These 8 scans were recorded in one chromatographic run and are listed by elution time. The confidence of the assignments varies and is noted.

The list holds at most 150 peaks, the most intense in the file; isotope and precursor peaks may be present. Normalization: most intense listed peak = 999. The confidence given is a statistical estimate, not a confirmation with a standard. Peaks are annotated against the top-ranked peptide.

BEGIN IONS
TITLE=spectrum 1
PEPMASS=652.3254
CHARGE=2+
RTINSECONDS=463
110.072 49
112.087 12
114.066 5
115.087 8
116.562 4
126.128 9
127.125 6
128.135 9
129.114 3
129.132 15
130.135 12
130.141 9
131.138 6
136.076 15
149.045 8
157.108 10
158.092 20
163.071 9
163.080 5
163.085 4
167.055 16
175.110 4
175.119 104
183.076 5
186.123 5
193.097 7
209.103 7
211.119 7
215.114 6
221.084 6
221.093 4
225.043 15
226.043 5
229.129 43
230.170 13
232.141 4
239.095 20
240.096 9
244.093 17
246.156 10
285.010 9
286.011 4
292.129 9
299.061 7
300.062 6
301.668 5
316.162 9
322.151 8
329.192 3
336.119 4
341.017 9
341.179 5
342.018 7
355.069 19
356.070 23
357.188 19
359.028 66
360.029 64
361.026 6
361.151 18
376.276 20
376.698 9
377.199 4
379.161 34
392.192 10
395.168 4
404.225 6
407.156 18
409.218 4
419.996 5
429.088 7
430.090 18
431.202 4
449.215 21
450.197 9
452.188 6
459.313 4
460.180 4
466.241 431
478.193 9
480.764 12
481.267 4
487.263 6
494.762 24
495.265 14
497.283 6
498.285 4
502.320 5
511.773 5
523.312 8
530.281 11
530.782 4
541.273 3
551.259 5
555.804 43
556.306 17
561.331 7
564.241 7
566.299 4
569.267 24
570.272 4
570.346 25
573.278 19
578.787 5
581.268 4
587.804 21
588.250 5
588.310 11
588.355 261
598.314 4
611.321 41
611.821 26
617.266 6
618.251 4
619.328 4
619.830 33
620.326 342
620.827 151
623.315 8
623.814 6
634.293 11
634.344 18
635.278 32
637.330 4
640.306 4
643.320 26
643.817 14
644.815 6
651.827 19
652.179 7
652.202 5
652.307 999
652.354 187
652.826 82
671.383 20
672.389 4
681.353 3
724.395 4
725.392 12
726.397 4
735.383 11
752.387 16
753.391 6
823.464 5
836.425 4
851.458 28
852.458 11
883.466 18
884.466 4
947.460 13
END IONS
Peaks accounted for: y1 = 175.119; y2 = 232.141; y4 = 404.225; y5 = 551.259; y7 = 735.383; y9 = 947.460; y11^2 = 587.804; b3 = 357.188; b5 = 569.267; b6 = 640.306; y1-H2O = 157.108; y1-NH3 = 158.092; y2-NH3 = 215.114; y3-NH3 = 316.162; y5-CH4SO = 487.263; y7-CH4SO = 671.383; y9-CH4SO = 883.466; y11-CH4SO^2 = 555.804; b2-H2O = 183.076; b8-CH4SO = 836.425; a3 = 329.192; a5 = 541.273; parent-CH4SO^2 = 620.326; parent-H2O^2 = 643.320; Imm-R-NH3 = 112.087; Imm-R = 129.114; tag reporter = 126.128; tag reporter = 127.125; tag reporter = 128.135; tag reporter = 129.132; tag reporter = 130.135; tag reporter = 130.141; tag reporter = 131.138; y11-CH4SO^2 isotope = 556.306; b5 isotope = 570.272; y11^2 isotope = 588.310; parent-CH4SO^2 isotope = 620.827; parent-H2O^2 isotope = 643.817; y7-CH4SO isotope = 672.389; y9-CH4SO isotope = 884.466
Proposed peptide: EARPDAIM[+15.9949]ATGR
Posterior probability: 75%
Lower-ranked matches: something else, probability 25%

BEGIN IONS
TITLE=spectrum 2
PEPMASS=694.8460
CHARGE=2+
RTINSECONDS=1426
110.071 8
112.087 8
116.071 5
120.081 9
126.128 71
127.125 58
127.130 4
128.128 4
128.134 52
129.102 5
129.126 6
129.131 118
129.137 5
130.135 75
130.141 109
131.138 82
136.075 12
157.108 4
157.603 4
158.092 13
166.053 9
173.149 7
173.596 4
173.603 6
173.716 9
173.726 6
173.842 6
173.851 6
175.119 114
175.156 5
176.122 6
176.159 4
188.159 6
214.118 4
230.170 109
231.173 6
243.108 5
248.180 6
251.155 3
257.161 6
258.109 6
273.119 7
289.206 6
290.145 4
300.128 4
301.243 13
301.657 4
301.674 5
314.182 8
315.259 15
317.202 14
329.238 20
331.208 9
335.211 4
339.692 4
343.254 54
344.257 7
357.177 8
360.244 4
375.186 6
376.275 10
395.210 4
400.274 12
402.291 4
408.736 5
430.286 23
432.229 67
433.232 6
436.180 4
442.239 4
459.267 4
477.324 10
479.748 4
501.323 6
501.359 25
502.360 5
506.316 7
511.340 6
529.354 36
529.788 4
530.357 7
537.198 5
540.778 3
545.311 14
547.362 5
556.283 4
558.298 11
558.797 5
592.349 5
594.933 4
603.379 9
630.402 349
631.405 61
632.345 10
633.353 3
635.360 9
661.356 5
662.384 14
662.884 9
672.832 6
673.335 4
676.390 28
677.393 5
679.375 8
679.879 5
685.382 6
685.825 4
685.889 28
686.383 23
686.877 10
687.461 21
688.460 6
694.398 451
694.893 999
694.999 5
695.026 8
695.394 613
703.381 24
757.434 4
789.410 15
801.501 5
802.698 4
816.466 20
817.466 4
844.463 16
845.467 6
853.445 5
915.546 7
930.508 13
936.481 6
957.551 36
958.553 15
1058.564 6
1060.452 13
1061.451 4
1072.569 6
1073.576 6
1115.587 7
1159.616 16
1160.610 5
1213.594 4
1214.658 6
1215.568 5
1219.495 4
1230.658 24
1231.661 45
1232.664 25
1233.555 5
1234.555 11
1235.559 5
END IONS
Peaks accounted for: y1 = 175.119; y2 = 290.145; y8 = 1060.452; b1 = 329.238; b2 = 400.274; b3 = 501.323; b4 = 661.356; b5 = 789.410; b6 = 936.481; y1-H2O = 157.108; y1-NH3 = 158.092; y2-NH3 = 273.119; y3-NH3 = 436.180; a1 = 301.243; a4 = 633.353; Imm-R-NH3 = 112.087; Imm-F = 120.081; Imm-Y = 136.075; intact tag = 230.170; tag reporter = 126.128; tag reporter = 127.125; tag reporter = 127.130; tag reporter = 128.128; tag reporter = 128.134; tag reporter = 129.126; tag reporter = 129.131; tag reporter = 129.137; tag reporter = 130.135; tag reporter = 130.141; tag reporter = 131.138; y1 isotope = 176.122; intact tag isotope = 231.173; y8 isotope = 1061.451
Proposed peptide: [+229.1629]-VATC[+57.0215]QFYDR
Posterior probability: 99%
Lower-ranked matches: n/a
Mass error: +1.2 ppm

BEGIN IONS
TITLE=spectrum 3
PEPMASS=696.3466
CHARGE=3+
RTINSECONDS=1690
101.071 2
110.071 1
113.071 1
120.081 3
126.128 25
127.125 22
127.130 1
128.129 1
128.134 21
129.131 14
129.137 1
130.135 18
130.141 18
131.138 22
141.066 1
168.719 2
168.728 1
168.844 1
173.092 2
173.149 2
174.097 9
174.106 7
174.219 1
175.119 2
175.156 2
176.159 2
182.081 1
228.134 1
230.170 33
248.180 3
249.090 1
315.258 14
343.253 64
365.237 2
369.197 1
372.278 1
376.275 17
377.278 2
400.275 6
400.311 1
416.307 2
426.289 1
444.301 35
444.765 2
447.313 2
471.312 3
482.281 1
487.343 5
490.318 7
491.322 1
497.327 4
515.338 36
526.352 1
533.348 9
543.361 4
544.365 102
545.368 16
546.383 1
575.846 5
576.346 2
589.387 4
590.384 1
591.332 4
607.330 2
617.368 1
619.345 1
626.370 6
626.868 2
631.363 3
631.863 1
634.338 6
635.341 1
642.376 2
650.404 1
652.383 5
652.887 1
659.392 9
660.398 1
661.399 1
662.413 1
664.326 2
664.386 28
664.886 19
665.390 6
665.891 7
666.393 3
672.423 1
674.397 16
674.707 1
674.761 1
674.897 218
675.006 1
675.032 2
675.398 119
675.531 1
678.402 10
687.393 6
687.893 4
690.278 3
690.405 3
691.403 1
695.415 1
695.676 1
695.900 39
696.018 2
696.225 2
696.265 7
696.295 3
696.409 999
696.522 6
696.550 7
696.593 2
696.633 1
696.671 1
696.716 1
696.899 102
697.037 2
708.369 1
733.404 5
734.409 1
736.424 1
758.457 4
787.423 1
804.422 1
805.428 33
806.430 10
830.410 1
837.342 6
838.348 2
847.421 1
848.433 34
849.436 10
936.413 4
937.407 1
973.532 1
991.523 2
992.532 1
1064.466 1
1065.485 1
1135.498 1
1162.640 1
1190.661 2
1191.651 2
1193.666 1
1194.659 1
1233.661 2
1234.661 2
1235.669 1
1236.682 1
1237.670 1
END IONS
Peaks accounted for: y1 = 376.275; y2 = 490.318; y3 = 589.387; y4 = 736.424; b4 = 690.278; b5 = 837.342; b6 = 936.413; b7 = 1064.466; b8 = 1135.498; y4-CH4SO = 672.423; Imm-Q = 101.071; Imm-F = 120.081; intact tag = 230.170; tag reporter = 126.128; tag reporter = 127.125; tag reporter = 127.130; tag reporter = 128.129; tag reporter = 128.134; tag reporter = 129.131; tag reporter = 129.137; tag reporter = 130.135; tag reporter = 130.141; tag reporter = 131.138; y1 isotope = 377.278; y2 isotope = 491.322; b5 isotope = 838.348
Proposed peptide: [+229.1629]-DDDDFVQANTM[+15.9949]VNK[+229.1629] picked at isotope +1
Posterior probability: 85%
Lower-ranked matches: something else, probability 15%

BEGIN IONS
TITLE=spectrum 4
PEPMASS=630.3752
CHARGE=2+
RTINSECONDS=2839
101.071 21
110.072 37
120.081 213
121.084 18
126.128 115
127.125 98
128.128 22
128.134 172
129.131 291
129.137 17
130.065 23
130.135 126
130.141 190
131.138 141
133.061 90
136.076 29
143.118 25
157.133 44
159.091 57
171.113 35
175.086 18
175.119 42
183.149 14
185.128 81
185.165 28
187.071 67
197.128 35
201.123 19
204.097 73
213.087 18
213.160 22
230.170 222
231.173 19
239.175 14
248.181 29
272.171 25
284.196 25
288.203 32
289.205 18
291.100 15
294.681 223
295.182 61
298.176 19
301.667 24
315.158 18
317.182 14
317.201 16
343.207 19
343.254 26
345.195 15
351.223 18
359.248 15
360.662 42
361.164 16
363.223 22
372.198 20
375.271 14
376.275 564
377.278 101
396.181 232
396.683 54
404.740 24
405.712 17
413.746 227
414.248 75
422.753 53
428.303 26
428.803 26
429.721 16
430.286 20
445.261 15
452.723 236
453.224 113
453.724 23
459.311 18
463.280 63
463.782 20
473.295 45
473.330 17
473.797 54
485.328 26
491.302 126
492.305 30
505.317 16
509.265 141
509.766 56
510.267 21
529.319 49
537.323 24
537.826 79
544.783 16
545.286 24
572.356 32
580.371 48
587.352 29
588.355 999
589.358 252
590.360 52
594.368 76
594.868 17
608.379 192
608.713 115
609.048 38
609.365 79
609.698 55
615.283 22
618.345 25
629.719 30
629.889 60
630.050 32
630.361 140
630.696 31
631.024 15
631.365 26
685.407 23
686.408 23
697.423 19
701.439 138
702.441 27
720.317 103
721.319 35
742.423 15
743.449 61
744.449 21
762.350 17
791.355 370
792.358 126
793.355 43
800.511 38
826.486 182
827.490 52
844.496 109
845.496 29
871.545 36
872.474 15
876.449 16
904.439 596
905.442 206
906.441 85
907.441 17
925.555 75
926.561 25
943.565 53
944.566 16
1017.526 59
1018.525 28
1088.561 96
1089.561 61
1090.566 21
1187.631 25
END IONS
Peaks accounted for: y1 = 133.061; y2 = 204.097; y3 = 317.182; b1 = 345.195; b3 = 529.319; b5 = 743.449; b6 = 844.496; b7 = 943.565; y2-NH3 = 187.071; b6-H2O = 826.486; b7-H2O = 925.555; a1 = 317.201; a2 = 430.286; intact tag = 230.170; tag reporter = 126.128; tag reporter = 127.125; tag reporter = 128.128; tag reporter = 128.134; tag reporter = 129.131; tag reporter = 129.137; tag reporter = 130.135; tag reporter = 130.141; tag reporter = 131.138; intact tag isotope = 231.173; b5 isotope = 744.449; b6-H2O isotope = 827.490; b6 isotope = 845.496; b7-H2O isotope = 926.561; b7 isotope = 944.566
Proposed peptide: [+229.1629]-DIATLTVIAN
Posterior probability: 85%
Lower-ranked matches: something else, probability 15%
Mass error: +1.8 ppm
Taxon: Oceanidesulfovibrio marinus

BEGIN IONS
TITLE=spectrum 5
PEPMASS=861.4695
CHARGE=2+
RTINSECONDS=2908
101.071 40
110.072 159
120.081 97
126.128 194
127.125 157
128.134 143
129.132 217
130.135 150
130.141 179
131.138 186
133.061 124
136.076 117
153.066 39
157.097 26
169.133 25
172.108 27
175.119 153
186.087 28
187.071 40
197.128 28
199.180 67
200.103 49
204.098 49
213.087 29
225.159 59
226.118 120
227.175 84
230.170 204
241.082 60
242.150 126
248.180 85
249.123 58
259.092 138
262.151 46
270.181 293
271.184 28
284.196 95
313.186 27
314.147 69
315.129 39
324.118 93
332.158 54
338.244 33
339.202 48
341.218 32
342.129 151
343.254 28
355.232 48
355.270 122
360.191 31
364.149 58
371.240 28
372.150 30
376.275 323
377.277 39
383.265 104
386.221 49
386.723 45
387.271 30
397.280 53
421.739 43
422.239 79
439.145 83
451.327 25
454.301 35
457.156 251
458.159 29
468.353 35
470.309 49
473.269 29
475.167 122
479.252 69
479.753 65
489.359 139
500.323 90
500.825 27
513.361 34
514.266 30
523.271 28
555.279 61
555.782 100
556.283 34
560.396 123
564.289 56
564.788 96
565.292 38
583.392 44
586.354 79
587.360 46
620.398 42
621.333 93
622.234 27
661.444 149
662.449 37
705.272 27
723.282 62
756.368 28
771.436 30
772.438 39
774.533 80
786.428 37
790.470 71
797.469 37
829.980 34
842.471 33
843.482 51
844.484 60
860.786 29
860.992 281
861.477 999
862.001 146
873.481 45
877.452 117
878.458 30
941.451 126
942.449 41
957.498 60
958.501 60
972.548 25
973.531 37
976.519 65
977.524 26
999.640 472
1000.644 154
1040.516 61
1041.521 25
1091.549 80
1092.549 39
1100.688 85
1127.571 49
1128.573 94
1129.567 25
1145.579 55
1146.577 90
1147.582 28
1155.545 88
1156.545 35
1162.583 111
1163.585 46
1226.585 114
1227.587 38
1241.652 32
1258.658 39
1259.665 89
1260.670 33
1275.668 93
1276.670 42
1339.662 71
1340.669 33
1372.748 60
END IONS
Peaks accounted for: y1 = 175.119; y2 = 262.151; y6 = 756.368; y8 = 941.451; y9 = 1040.516; y10 = 1155.545; y11 = 1226.585; y12 = 1339.662; b2 = 157.097; b3 = 270.181; b4 = 383.265; y8-CH4SO = 877.452; y9-CH4SO = 976.519; y10-CH4SO = 1091.549; y11-CH4SO = 1162.583; y12-CH4SO = 1275.668; a4 = 355.270; Imm-Q = 101.071; Imm-F = 120.081; tag reporter = 126.128; tag reporter = 127.125; tag reporter = 128.134; tag reporter = 129.132; tag reporter = 130.135; tag reporter = 130.141; tag reporter = 131.138; b3 isotope = 271.184; y8-CH4SO isotope = 878.458; y8 isotope = 942.449; y9-CH4SO isotope = 977.524; y9 isotope = 1041.521; y10-CH4SO isotope = 1092.549; y10 isotope = 1156.545; y11-CH4SO isotope = 1163.585; y11 isotope = 1227.587; y12-CH4SO isotope = 1276.670; y12 isotope = 1340.669
Proposed peptide: VGLILADVGQSM[+15.9949]FLSR
Posterior probability: 90%
Lower-ranked matches: n/a
Mass error: +3.6 ppm
Taxon: Oceanidesulfovibrio marinus

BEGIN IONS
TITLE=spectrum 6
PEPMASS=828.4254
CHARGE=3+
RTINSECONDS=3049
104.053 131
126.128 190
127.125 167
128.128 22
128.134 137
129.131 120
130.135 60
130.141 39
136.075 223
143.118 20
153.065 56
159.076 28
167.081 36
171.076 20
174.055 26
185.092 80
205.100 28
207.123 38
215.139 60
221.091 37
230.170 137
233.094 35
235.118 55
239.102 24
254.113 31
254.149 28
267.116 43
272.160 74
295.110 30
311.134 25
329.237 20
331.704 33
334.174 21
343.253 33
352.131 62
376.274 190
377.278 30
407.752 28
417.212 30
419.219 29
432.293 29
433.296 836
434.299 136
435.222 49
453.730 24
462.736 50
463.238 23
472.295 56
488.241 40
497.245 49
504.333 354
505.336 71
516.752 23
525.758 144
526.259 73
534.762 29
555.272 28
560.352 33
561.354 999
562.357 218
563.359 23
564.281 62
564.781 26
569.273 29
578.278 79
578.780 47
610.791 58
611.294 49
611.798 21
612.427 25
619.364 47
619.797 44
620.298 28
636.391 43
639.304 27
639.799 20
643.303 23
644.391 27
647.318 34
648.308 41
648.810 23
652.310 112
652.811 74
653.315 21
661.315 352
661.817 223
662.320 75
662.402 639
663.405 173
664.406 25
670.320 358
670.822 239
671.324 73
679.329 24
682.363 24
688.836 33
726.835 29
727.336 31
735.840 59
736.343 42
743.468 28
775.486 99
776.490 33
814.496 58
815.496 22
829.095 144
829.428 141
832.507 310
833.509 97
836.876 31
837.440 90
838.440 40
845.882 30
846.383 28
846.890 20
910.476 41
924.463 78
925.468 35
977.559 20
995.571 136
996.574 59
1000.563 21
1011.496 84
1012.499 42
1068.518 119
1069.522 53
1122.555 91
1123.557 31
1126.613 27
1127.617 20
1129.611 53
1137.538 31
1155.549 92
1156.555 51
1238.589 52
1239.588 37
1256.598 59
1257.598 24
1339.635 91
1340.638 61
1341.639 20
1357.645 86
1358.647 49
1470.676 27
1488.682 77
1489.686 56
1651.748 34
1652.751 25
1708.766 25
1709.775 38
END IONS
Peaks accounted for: y1 = 376.274; y2 = 433.296; y3 = 504.333; y4 = 561.354; y5 = 662.402; y5^2 = 331.704; y6 = 775.486; y7 = 832.507; y8 = 995.571; y9 = 1126.613; y17^3 = 671.324; b1 = 343.253; b2 = 472.295; b3 = 619.364; b4 = 837.440; b5 = 924.463; b6 = 1011.496; b7 = 1068.518; b8 = 1155.549; b9 = 1256.598; b10 = 1357.645; b11 = 1488.682; b12 = 1651.748; b13 = 1708.766; y5-H2O = 644.391; y7-H2O = 814.496; y7-H2O^2 = 407.752; y8-H2O = 977.559; b8-H2O = 1137.538; b9-H2O = 1238.589; b10-H2O = 1339.635; b11-H2O = 1470.676; internal-TG = 159.076; internal-TM-CO = 205.100; internal-LT = 215.139; internal-YG = 221.091; internal-TM = 233.094; internal-GLT-H2O = 254.149; internal-MY-CO = 267.116; internal-GLT = 272.160; internal-MY = 295.110; internal-YGL = 334.174; internal-MYG = 352.131; internal-YGLT = 435.222; Imm-M = 104.053; Imm-Y = 136.075; intact tag = 230.170; tag reporter = 126.128; tag reporter = 127.125; tag reporter = 128.128; tag reporter = 128.134; tag reporter = 129.131; tag reporter = 130.135; tag reporter = 130.141; y1 isotope = 377.278; y2 isotope = 434.299; y3 isotope = 505.336; y4 isotope = 562.357; y4 2nd isotope = 563.359; y5 isotope = 663.405; y5 2nd isotope = 664.406; y6 isotope = 776.490; y7-H2O isotope = 815.496; y7 isotope = 833.509; b4 isotope = 838.440; b5 isotope = 925.468; y8 isotope = 996.574; b6 isotope = 1012.499; b7 isotope = 1069.522; y9 isotope = 1127.617; b8 isotope = 1156.555; b9-H2O isotope = 1239.588; b9 isotope = 1257.598; b10-H2O isotope = 1340.638; b10-H2O 2nd isotope = 1341.639; b10 isotope = 1358.647; b11 isotope = 1489.686; b12 isotope = 1652.751; b13 isotope = 1709.775
Proposed peptide: [+229.1629]-LEFW[+31.9898]SSGSTTMYGLTGAGK[+229.1629]
Posterior probability: 90%
Lower-ranked matches: n/a
Mass error: +3.5 ppm
Taxon: Oceanidesulfovibrio marinus

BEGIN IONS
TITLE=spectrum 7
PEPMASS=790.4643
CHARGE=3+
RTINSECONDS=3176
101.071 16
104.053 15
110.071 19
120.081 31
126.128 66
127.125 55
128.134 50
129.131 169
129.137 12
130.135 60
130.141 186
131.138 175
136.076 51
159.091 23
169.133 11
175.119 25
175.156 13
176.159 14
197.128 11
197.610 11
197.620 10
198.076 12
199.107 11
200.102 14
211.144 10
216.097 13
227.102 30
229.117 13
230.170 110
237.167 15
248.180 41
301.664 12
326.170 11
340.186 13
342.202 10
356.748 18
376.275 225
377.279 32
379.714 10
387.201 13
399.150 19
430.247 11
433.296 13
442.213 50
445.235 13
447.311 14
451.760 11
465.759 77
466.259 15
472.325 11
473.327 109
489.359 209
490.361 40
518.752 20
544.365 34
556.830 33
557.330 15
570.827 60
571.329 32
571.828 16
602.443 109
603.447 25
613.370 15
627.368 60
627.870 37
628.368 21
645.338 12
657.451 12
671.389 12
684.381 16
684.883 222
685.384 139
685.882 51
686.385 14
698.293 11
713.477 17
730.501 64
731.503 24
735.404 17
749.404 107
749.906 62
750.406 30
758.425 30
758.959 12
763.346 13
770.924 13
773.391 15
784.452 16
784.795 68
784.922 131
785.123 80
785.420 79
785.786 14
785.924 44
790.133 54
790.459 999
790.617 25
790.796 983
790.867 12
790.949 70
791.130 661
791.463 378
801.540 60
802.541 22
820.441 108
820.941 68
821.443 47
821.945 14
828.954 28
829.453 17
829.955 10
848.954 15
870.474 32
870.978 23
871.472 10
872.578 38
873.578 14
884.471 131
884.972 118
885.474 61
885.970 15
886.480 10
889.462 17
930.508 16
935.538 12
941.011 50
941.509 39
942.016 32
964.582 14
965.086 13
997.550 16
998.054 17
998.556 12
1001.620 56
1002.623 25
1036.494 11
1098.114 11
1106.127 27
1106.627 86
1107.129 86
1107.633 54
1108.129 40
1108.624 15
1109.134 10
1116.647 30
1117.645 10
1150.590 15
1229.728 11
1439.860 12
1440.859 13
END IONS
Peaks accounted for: y1 = 376.275; y2 = 489.359; y3 = 602.443; y4 = 730.501; y5 = 801.540; y6 = 872.578; y7 = 1001.620; y8 = 1116.647; y9 = 1229.728; y11 = 1439.860; y13^2 = 964.582; b2 = 442.213; b4 = 930.508; b4^2 = 465.759; b6^2 = 570.827; b7^2 = 627.368; b8^2 = 684.883; b9^2 = 749.404; b10^2 = 784.922; b11^2 = 820.441; b12^2 = 884.471; b13^2 = 941.011; b14^2 = 997.550; y4-NH3 = 713.477; parent-H2O^3 = 784.452; parent^3 = 790.459; internal-AQ = 200.102; internal-PI = 211.144; internal-LD = 229.117; internal-ILD = 342.202; Imm-Q = 101.071; Imm-M = 104.053; intact tag = 230.170; tag reporter = 126.128; tag reporter = 127.125; tag reporter = 128.134; tag reporter = 129.131; tag reporter = 129.137; tag reporter = 130.135; tag reporter = 130.141; tag reporter = 131.138; y1 isotope = 377.279; b4^2 isotope = 466.259; y2 isotope = 490.361; b6^2 isotope = 571.329; b6^2 2nd isotope = 571.828; y3 isotope = 603.447; b7^2 isotope = 627.870; b7^2 2nd isotope = 628.368; b8^2 isotope = 685.384; b8^2 2nd isotope = 685.882; b8^2 3rd isotope = 686.385; y4 isotope = 731.503; b9^2 isotope = 749.906; b9^2 2nd isotope = 750.406; b10^2 isotope = 785.420; b10^2 2nd isotope = 785.924; parent^3 isotope = 790.796; parent^3 2nd isotope = 791.130; parent^3 3rd isotope = 791.463; y5 isotope = 802.541; b11^2 isotope = 820.941; b11^2 2nd isotope = 821.443; b11^2 3rd isotope = 821.945; y6 isotope = 873.578; b12^2 isotope = 884.972; b12^2 2nd isotope = 885.474; b12^2 3rd isotope = 885.970; b13^2 isotope = 941.509; b13^2 2nd isotope = 942.016; y13^2 isotope = 965.086; b14^2 isotope = 998.054; b14^2 2nd isotope = 998.556; y7 isotope = 1002.623; y8 isotope = 1117.645; y11 isotope = 1440.859
Proposed peptide: [+229.1629]-D[-18.0106]DMK[+229.1629]PILDEAAQIIK[+229.1629]
Posterior probability: 45%
Lower-ranked matches: [+229.1629]-DD[-18.0106]MK[+229.1629]PILDEAAQIIK[+229.1629], probability 45%
The doubt is over which residue is modified.
Taxon: Oceanidesulfovibrio marinus

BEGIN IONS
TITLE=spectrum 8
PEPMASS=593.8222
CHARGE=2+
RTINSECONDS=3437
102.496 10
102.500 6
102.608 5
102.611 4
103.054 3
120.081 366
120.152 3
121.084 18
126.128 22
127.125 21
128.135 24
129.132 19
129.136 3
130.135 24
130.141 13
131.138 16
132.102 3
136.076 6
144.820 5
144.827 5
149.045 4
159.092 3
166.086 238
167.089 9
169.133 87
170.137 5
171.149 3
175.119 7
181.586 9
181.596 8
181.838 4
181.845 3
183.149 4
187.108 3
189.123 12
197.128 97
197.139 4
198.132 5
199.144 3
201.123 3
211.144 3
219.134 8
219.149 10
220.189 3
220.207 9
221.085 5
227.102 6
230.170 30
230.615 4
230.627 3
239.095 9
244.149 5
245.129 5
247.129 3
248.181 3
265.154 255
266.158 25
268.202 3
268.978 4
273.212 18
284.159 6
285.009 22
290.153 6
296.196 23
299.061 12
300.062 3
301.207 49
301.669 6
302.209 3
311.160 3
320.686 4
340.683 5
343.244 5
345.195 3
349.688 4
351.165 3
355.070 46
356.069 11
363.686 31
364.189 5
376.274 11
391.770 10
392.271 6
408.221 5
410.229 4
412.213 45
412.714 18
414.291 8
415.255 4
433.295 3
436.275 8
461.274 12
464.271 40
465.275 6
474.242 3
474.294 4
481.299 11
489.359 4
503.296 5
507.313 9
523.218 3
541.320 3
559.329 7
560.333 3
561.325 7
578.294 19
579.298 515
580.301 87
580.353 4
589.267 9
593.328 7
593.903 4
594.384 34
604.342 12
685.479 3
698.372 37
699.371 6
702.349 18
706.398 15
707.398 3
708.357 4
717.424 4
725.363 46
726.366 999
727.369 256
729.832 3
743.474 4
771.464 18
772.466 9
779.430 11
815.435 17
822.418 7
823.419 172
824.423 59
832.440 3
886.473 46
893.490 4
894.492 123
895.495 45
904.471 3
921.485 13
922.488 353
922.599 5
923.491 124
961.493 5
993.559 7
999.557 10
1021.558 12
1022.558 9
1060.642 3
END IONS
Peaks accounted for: y1 = 166.086; y2 = 265.154; y4 = 461.274; b1 = 301.207; b2 = 464.271; b3 = 579.298; b4 = 726.366; b5 = 823.419; b6 = 922.488; b7 = 1021.558; b4-H2O = 708.357; b6-H2O = 904.471; a1 = 273.212; a2 = 436.275; a4 = 698.372; a6 = 894.492; a7 = 993.559; internal-PV-CO = 169.133; internal-VV-CO = 171.149; internal-PV = 197.128; internal-VV = 199.144; internal-FP = 245.129; internal-PVV = 296.196; internal-YDFP = 523.218; Imm-F = 120.081; Imm-Y = 136.076; intact tag = 230.170; tag reporter = 126.128; tag reporter = 127.125; tag reporter = 128.135; tag reporter = 129.132; tag reporter = 129.136; tag reporter = 130.135; tag reporter = 130.141; tag reporter = 131.138; Imm-F isotope = 121.084; y1 isotope = 167.089; internal-PV-CO isotope = 170.137; internal-PV isotope = 198.132; y2 isotope = 266.158; b1 isotope = 302.209; b2 isotope = 465.275; b3 isotope = 580.301; a4 isotope = 699.371; b4 isotope = 727.369; b5 isotope = 824.423; a6 isotope = 895.495; b6 isotope = 923.491; b7 isotope = 1022.558
Proposed peptide: [+229.1629]-AYDFPVVF
Posterior probability: 99%
Lower-ranked matches: n/a
Mass error: +2.1 ppm

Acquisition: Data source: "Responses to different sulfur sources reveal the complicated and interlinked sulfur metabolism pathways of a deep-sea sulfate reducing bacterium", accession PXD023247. The sample was prepared from Oceanidesulfovibrio marinus. Experimental condition: run type: fraction series; strain: CS1; material: cells. Digestion protease: trypsin. Instrument: Q Exactive Plus, HCD.